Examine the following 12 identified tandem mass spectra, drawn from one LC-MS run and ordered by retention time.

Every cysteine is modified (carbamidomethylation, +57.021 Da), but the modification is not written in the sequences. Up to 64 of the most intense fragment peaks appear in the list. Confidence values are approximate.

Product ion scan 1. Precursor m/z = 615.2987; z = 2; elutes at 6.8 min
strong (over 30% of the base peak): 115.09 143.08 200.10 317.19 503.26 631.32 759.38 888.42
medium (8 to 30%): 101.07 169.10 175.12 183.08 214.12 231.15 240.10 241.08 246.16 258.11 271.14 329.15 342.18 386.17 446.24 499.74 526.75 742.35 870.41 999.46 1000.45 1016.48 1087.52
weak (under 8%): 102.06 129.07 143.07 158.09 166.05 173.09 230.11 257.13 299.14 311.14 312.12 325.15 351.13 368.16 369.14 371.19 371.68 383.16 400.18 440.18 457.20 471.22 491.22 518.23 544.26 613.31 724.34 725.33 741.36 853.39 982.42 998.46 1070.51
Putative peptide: AAAQEQQGEAAR - secure
From protein: Plastid lipid-associated protein/fibrillin conserved domain-containing protein (D9Q98_001022, A0A9D4U057)
Residues the ladder does not order: none
Fragment annotation:
  888.42 y8
  143.08 b2
  503.26 y5
  759.38 y7
  200.10 int AQ
  631.32 y6
  115.09 a2
  317.19 y3
  101.07 Imm-Q
  175.12 y1
  214.12 b3
  1016.48 y9
  999.46 y9-17
  499.74 y9-18^2+
  742.35 y7-17
  1087.52 y10
  258.11 int QE
  246.16 y2
  240.10 int QE-18
  870.41 y8-18
  342.18 b4
  271.14 int AAQ
  329.15 int AQE
  446.24 y4
  386.17 int QEQ
  471.22 b5
  368.16 int QEQ-18
  158.09 y1-17
  741.36 y7-18
  257.13 int QQ
  613.31 y6-18
  400.18 int AAQE
  325.15 b4-17
  230.11 int QE-28
  371.68 y7-17^2+
  371.19 y7-18^2+
  102.06 Imm-E
  311.14 int AQE-18
  998.46 y9-18
  457.20 int AQEQ
  544.26 y10^2+

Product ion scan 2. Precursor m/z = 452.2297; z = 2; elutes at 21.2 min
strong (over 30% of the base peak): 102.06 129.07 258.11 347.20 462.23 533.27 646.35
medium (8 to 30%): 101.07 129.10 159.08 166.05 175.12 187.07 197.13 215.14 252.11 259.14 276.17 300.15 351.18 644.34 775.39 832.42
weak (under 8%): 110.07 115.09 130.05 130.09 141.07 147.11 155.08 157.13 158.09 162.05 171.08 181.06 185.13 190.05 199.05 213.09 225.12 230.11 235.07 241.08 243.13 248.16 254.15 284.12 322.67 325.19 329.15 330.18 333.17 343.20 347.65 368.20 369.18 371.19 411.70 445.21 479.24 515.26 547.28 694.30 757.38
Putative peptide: AGELADATR - secure
From protein: Uncharacterized protein (D9Q98_008180, A0A9D4YSZ8)
Residues the ladder does not order: none
Fragment annotation:
  533.27 y5
  646.35 y6
  102.06 Imm-E
  347.20 y3
  462.23 y4
  129.07 b2
  258.11 b3
  187.07 int GE
  175.12 y1
  276.17 y2
  101.07 a2
  832.42 y8
  300.15 int GEL
  775.39 y7
  159.08 int GE-28
  215.14 int EL-28
  259.14 y2-17
  230.11 a3
  243.13 int EL
  158.09 y1-17
  757.38 y7-18
  343.20 a4
  445.21 y4-17
  185.13 int LA
  371.19 b4
  330.18 y3-17
  157.13 int LA-28
  225.12 int EL-18

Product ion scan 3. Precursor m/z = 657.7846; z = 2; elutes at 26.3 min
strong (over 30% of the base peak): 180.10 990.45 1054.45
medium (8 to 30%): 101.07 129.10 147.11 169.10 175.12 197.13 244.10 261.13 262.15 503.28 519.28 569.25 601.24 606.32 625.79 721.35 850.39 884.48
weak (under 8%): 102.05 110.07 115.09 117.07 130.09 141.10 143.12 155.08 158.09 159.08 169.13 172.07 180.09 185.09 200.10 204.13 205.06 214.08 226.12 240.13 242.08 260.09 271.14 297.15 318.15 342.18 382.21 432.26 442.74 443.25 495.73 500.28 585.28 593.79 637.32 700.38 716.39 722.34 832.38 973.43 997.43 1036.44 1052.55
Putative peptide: LM(ox)GM(ox)EDSSGISR - secure
From protein: Ycf3-interacting protein 1, chloroplastic (D9Q98_005794, A0A9D4TMJ5)
Residues the ladder does not order: G9-I10
Fragment annotation:
  990.45 y10-64
  1054.45 y10
  175.12 y1
  606.32 y6
  850.39 y8
  721.35 y7
  197.13 b2-64
  262.15 y2
  261.13 b2
  569.25 y11-64^2+
  519.28 y5
  601.24 y11^2+
  625.79 parent-64^2+
  432.26 y4
  832.38 y8-18
  318.15 b3
  158.09 y1-17
  997.43 y9
  102.05 Imm-E
  1036.44 y10-18

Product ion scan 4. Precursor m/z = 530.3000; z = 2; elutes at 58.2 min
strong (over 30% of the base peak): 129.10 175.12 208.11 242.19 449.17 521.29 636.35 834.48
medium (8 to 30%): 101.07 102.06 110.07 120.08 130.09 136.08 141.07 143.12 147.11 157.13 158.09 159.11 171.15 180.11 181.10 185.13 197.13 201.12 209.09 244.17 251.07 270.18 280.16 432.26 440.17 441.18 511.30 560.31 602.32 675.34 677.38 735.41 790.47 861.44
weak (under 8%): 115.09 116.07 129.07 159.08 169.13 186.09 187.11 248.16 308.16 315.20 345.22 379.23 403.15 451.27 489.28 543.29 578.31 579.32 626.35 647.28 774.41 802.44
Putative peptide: QPVVGQYLR - secure
From protein: Uncharacterized protein (D9Q98_009618, A0A9D4TFL4)
Residues the ladder does not order: Q1-P2, Y7-L8
Fragment annotation:
  636.35 y5
  521.29 parent-18^2+
  175.12 y1
  208.11 b2-18
  834.48 y7
  735.41 y6
  136.08 Imm-Y
  101.07 a1
  209.09 b2-17
  158.09 y1-17
  451.27 y3
  308.16 b3-17
  579.32 y4

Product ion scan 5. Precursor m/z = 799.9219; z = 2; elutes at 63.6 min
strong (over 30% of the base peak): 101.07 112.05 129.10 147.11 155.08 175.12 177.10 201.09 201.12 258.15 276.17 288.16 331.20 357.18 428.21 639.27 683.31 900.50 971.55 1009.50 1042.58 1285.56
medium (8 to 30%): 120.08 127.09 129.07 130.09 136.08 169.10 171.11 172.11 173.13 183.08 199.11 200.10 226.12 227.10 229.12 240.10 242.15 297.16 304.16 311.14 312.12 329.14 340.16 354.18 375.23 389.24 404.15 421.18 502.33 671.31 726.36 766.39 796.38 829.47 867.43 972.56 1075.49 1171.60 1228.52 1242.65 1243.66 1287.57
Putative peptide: VEQAEAAAQQALIEK - secure
From protein: Uncharacterized protein (D9Q98_004762, A0A9D4YXR7)
Residues the ladder does not order: V1-E2, Q9-A11, I13-E14
Fragment annotation:
  129.10 y1-18
  101.07 Imm-Q
  201.12 a2
  147.11 y1
  357.18 b3
  1042.58 y10
  900.50 y8
  428.21 b4
  971.55 y9
  258.15 y2-18
  229.12 b2
  130.09 y1-17
  1243.66 y12 iso1
  502.33 y4
  329.14 int EQA
  311.14 int EQA-18
  829.47 y7
  1242.65 y12
  389.24 y3

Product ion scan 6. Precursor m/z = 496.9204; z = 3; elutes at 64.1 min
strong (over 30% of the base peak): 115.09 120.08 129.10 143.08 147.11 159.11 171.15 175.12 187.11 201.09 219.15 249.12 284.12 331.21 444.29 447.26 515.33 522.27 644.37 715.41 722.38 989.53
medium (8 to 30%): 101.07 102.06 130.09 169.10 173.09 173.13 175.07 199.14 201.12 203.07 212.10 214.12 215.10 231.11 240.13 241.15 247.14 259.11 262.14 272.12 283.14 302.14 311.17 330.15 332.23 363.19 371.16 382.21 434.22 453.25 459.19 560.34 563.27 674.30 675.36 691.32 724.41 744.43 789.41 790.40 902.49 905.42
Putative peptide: AAAASVLDVQEATDK - secure
From protein: PsbP C-terminal domain-containing protein (D9Q98_003781, A0A9D4YXG9)
Residues the ladder does not order: A4-L7, V9-Q10
Fragment annotation:
  129.10 y1-18
  143.08 b2
  115.09 a2
  147.11 y1
  563.27 y5
  102.06 Imm-E
  674.30 y6-17
  790.40 y7
  434.22 y4
  363.19 y3
  214.12 b3
  130.09 y1-17
  262.14 y2
  905.42 y8
  453.25 b6-18
  101.07 Imm-Q
  173.09 y3-18^2+
Probably mixed in: VVDSVSLNDLDGKK, 3+, precursor 496.94. Ions: b2 199.14, y3 332.23, y4 447.26, y5 560.34, y6 675.36, y7 789.41, y8 902.49, y9 989.53

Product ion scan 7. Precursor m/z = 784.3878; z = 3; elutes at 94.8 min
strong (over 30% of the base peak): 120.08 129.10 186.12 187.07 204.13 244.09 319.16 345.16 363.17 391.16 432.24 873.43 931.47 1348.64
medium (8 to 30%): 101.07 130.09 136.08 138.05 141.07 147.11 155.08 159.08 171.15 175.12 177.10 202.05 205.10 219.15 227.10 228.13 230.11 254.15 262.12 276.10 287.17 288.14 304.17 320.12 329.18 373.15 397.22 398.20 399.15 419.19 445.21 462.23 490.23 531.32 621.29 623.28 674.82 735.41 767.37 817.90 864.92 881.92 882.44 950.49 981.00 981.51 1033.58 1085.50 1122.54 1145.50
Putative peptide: ADGFVVQTGKPEGDSQGFVLDGK - secure
From protein: peptidylprolyl isomerase (D9Q98_005486, A0A9D4TM31)
Residues the ladder does not order: A1-D2, T8-K10, P11-E12, G13-D14, S15-Q16, G17-F18
Fragment annotation:
  129.10 y1-18
  120.08 Imm-F
  1348.64 y13
  363.17 a4
  204.13 y2
  244.09 b3
  186.12 y2-18
  931.47 y18^2+
  873.43 y17-17^2+
  319.16 y3
  391.16 b4
  432.24 y4
  187.07 b2
  177.10 int GF-28
  287.17 int TGK
  462.23 a5
  205.10 int GF
  228.13 int VQ
  674.82 y13^2+
  320.12 int DGF
  304.17 int GFV
  981.51 y19^2+ iso1
  101.07 Imm-Q
  490.23 b5
  531.32 y5
  735.41 y7
  147.11 y1
  159.08 a2
  981.00 y19^2+
  419.19 int DGFV
  399.15 int PEGD
  1122.54 y11
  130.09 y1-17
  950.49 y9
  230.11 int QT
  373.15 b4-18
  881.92 y17^2+
  227.10 int PE
  817.90 y16^2+
  329.18 int VQT

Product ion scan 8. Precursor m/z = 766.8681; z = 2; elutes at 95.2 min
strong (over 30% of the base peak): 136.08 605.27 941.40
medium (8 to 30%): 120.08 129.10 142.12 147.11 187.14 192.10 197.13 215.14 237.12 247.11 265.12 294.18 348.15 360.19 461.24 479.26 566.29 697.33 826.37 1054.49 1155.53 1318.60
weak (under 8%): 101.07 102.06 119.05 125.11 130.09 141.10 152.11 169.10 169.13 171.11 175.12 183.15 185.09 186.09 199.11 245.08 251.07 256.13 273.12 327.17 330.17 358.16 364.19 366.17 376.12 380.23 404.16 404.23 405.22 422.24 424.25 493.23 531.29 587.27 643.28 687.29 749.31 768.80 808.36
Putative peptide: LTYTLDEMSGQFK - secure
From protein: 33kDa oxygen evolving protein of photosystem II (D9Q98_002581, A0A9D4TTL9)
Residues the ladder does not order: L1-T2, T4-L5, S9-G10
Fragment annotation:
  136.08 Imm-Y
  941.40 y8
  187.14 a2
  215.14 b2
  237.12 int TY-28
  1155.53 y10
  566.29 y5
  265.12 int TY
  129.10 y1-18
  826.37 y7
  294.18 y2
  1318.60 y11
  197.13 b2-18
  697.33 y6
  360.19 b3-18
  120.08 Imm-F
  147.11 y1
  348.15 int TYT-18
  247.11 int TY-18
  461.24 b4-18
  101.07 Imm-Q
  245.08 int DE
  130.09 y1-17
  273.12 int SGQ
  404.16 int MSGQ
  808.36 y7-18
  366.17 int TYT
  405.22 y3-17
  422.24 y3
  102.06 Imm-E
  186.09 int GQ
  330.17 int TLD
  404.23 y3-18
  358.16 int LDE
  376.12 int DEM
  493.23 int YTLD

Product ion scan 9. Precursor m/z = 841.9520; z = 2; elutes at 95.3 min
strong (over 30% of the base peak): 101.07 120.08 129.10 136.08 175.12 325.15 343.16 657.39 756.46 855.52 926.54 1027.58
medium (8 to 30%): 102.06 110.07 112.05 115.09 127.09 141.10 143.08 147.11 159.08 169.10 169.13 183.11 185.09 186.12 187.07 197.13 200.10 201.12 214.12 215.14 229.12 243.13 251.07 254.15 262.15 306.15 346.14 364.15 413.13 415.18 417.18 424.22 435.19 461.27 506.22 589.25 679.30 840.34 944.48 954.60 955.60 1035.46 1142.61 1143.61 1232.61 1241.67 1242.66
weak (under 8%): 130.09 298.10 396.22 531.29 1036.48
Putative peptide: DAQGEDLVVVPVSQVK - probable
From protein: Uncharacterized protein (D9Q98_008971, A0A9D4TGY1)
Residues the ladder does not order: D1-A2, Q3-L7, P11-V12, S13-V15
Fragment annotation:
  657.39 y6
  101.07 Imm-Q
  855.52 y8
  129.10 y1-18
  756.46 y7
  187.07 b2
  159.08 a2
  955.60 y9 iso1
  954.60 y9
  461.27 y4
  102.06 Imm-E
  147.11 y1
  415.18 int GEDL
  130.09 y1-17
  298.10 b3-17

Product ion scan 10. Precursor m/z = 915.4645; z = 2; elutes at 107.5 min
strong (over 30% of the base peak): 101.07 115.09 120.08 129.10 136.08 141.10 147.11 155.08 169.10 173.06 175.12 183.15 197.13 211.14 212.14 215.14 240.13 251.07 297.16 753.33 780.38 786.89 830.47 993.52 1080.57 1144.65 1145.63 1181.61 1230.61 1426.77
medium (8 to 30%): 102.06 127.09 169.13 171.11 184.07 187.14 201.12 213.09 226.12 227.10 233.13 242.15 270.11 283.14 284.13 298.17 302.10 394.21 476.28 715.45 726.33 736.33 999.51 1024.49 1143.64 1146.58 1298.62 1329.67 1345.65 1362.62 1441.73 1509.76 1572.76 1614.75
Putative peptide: ASVPLSEM(ox)FNYVSTLR - probable
From protein: Elongation factor G, mitochondrial (D9Q98_005409, A0A9D4TM13)
Residues the ladder does not order: A1-V3, P4-L5, S6-M8, F9-V12, S13-L15
Fragment annotation:
  136.08 Imm-Y
  175.12 y1
  120.08 Imm-F
  240.13 b3-18
  786.89 y13^2+
  1298.62 y11-64
  476.28 y4
  1572.76 y13
  102.06 Imm-E
  1362.62 y11
  999.51 y8

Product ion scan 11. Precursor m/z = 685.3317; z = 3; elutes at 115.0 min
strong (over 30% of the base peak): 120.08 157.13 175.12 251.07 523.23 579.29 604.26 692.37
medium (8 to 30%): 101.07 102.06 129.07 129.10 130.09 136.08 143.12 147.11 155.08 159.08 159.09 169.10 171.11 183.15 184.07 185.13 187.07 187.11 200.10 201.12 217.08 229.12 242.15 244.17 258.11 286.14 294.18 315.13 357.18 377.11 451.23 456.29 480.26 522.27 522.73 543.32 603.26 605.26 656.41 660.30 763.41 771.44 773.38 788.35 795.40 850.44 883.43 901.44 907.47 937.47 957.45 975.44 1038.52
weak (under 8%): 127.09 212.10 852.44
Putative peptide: AINDM(ox)VAGLDTSSALGAFER - secure
From protein: Membrane-associated 30 kDa chloroplastic (D9Q98_001461, A0A9D4U1Y9)
Residues the ladder does not order: A1-I2, N3-V6, A7-G8, F18-E19
Fragment annotation:
  579.29 y5
  120.08 Imm-F
  692.37 y6
  157.13 a2
  175.12 y1
  763.41 y7
  850.44 y8
  937.47 y9
  185.13 b2
  522.27 y4
  451.23 y3
  242.15 int AGL
  102.06 Imm-E
  357.18 int AGLD
  788.35 b8
  377.11 int NDM(ox)
  901.44 b9
  1038.52 y10
  660.30 b6
  883.43 b9-18
  286.14 int GLD

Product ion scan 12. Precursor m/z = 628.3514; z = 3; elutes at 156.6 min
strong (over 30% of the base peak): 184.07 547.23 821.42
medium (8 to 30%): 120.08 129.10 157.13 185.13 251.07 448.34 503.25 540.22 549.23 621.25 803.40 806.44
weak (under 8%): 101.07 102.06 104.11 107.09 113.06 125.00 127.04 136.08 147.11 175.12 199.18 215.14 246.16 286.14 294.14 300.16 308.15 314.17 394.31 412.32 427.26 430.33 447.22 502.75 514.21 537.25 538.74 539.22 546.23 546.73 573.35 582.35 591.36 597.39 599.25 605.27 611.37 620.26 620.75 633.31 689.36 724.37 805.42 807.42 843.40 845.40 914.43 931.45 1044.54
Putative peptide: ALEILADILQNSNLEAR - probable
From protein: mitochondrial processing peptidase (D9Q98_007607, A0A9D4YVS2)
Residues the ladder does not order: A1-L2, L5-A6, D7-I8, S12-E15
Fragment annotation:
  185.13 b2
  803.40 y7
  157.13 a2
  175.12 y1
  101.07 Imm-Q
  931.45 y8
  102.06 Imm-E
  689.36 y6
  246.16 y2
  427.26 b4
  314.17 b3
  914.43 y8-17
  611.37 b6
  1044.54 y9

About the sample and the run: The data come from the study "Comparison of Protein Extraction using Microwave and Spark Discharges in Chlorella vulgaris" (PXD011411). Origin (species): Chlorella vulgaris. Pellets bead-homogenised in TRIS/NaCl/TCEP buffer with CHAPS rinse; acetone precipitation, TCEP reduction, iodoacetamide alkylation, trypsin digestion, C18 stage-tip desalting; nano-LC reversed-phase C18 245 min gradient on Q Exactive, DDA Top10 HCD, label-free. Recorded for this sample: material: whole cells; treatment: spark discharge; extract: pellet; time: directly processed. Protease used: trypsin. Setup: Q Exactive, HCD.